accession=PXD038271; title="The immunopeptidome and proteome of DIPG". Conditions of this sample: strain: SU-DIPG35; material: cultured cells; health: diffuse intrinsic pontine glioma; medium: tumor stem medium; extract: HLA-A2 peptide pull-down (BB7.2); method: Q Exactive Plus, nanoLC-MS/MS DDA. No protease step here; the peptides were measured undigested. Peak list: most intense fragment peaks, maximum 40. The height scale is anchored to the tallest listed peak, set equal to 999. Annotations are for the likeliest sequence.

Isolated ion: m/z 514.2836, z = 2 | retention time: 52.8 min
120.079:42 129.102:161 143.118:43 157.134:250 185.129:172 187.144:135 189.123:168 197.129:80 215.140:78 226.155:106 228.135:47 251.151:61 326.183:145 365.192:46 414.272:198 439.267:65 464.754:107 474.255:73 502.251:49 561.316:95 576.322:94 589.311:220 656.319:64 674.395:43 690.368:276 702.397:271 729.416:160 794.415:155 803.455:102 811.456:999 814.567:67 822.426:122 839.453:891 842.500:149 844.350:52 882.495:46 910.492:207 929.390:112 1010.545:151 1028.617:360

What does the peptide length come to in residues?
The peptide has 9 residues.

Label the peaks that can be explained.
y2 +AV (189.123) | y3 +H (326.183) | y4 +L (439.267) | y5 +H (576.322) | y6 +N (690.368) | y7 +I (803.455) | b5 (589.311) | b6 +L (702.397) | b7 +H (839.453) | b8 +A (910.492) | b7-17 (822.426) | a2 (197.129) | a5 (561.316) | a6 (674.395) | a7 (811.456) | a8 (882.495) | internal INH (365.192) | internal NHLH (502.251)

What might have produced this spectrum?
(pyro)-QLINHLHAV 0.99

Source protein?
Class E basic helix-loop-helix protein 41 (BHLHE41, Q9C0J9), residues 161 to 169.